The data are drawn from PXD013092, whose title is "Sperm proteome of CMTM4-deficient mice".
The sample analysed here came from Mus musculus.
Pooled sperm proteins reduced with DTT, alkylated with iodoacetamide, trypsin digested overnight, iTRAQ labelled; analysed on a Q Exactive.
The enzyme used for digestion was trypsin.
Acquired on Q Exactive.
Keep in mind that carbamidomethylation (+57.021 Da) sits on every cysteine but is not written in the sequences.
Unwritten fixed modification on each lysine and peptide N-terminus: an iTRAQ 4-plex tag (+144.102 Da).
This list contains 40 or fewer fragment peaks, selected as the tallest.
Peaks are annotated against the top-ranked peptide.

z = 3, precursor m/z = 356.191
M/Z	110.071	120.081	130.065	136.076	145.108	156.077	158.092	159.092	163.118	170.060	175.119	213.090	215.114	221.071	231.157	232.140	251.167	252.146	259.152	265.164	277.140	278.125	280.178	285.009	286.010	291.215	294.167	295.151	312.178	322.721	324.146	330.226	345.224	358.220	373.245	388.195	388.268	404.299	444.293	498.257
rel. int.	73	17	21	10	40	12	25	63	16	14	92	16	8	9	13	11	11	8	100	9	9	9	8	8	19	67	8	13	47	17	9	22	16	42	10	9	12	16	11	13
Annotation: 110.071 is H immonium, 145.108 is whole tag, 158.092 is y1-17, 159.092 is W immonium, 175.119 is y1, 231.157 is a1, 259.152 is b1, 294.167 is y2-18, 295.151 is y2-17, 312.178 is y2, 324.146 is int(WH), 330.226 is a2, 358.220 is b2, 498.257 is y3
Rank 1: NVPNWHR - 90%
Calculated monoisotopic mass: 1065.5590 Da
Matched intensity: 60%
Backbone bonds with an ion: 5 of 6
Residues whose order the peaks leave open: P3-N4